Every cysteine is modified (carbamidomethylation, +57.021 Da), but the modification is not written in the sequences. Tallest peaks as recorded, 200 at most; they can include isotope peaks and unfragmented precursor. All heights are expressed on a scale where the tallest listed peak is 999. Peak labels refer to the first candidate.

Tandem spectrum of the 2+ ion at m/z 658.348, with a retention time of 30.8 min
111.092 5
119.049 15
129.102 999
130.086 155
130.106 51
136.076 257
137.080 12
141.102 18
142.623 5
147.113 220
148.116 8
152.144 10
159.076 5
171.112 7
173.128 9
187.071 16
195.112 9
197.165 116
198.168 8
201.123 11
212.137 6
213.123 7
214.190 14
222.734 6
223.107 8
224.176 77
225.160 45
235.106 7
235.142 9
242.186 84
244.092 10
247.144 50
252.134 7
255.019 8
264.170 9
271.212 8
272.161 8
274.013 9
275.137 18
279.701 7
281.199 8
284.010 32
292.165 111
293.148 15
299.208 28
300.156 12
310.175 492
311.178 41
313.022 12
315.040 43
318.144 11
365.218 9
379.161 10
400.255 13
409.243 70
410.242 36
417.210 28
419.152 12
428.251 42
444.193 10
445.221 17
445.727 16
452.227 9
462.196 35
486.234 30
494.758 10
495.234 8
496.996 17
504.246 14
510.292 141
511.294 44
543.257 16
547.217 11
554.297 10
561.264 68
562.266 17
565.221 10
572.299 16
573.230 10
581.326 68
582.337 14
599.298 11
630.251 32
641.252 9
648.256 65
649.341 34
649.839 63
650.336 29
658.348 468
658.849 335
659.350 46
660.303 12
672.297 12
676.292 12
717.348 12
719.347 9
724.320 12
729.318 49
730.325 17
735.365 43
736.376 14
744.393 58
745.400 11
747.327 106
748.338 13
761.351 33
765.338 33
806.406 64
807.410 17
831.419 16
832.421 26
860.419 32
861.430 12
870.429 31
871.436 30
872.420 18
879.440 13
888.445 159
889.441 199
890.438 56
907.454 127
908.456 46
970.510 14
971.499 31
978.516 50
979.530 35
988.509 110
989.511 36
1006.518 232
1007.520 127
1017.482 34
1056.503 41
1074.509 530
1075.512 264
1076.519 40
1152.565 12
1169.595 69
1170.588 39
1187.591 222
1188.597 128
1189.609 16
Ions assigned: 147.113 y1+ +K | 310.175 y2+ +Y | 409.243 y3+ +V | 510.292 y4+ +T | 581.326 y5+ +A | 744.393 y6+ +Y | 831.419 y7+ +S | 888.445 y8+ +G | 1017.482 y9+ +E | 1074.509 y10+ +G | 1187.591 y11+ +L | 242.186 b2+ +KL | 299.208 b3+ +G | 428.251 b4+ +E | 572.299 b6+ +GS | 735.365 b7+ +Y | 806.406 b8+ +A | 907.454 b9+ +T | 1006.518 b10+ +V | 1169.595 b11+ +Y | 129.102 y1-H2O+ | 130.086 y1-NH3+ | 292.165 y2-H2O+ | 293.148 y2-NH3+ | 870.429 y8-H2O+ | 1056.503 y10-H2O+ | 224.176 b2-H2O+ | 225.160 b2-NH3+ | 281.199 b3-H2O+ | 554.297 b6-H2O+ | 717.348 b7-H2O+ | 889.441 b9-H2O+ | 445.221 b9-H2O++ | 988.509 b10-H2O+ | 494.758 b10-H2O++ | 1152.565 b11-NH3+ | 214.190 a2+ | 271.212 a3+ | 400.255 a4+ | 649.341 parent-H2O++ | 649.839 parent-NH3++ | 658.348 parent++ | 159.076 internal-GE-CO | 171.112 internal-LG | 173.128 internal-TV-CO | 187.071 internal-GE | 201.123 internal-TV | 235.106 internal-YA | 244.092 internal-GEG | 272.161 internal-ATV | 300.156 internal-LGE | 379.161 internal-GSYA | 136.076 immonium Y | 130.106 y1-H2O+ M+1 | 137.080 immonium Y M+1 | 148.116 y1+ M+1 | 311.178 y2+ M+1 | 445.727 b9-H2O++ M+1 | 511.294 y4+ M+1 | 650.336 parent-NH3++ M+1 | 658.849 parent++ M+1 | 659.350 parent++ M+2 | 745.400 y6+ M+1 | 807.410 b8+ M+1 | 871.436 y8-H2O+ M+1 | 890.438 b9-H2O+ M+1 | 908.456 b9+ M+1 | 989.511 b10-H2O+ M+1 | 1007.520 b10+ M+1 | 1075.512 y10+ M+1 | 1076.519 y10+ M+2 | 1170.588 b11+ M+1 | 1188.597 y11+ M+1 | 1189.609 y11+ M+2
Match: KLGEGSYATVYK (confidence 99%)
Molecular formula: C60H94N14O19; Monoisotopic mass: 1314.6820 Da; Intensity explained: 83%; Cleavages seen: 11 of 11; Measured neutral mass: 1314.681 Da; Stretches of unproven order: none

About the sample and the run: Species sampled: Homo sapiens. The method of fragmentation was HCD.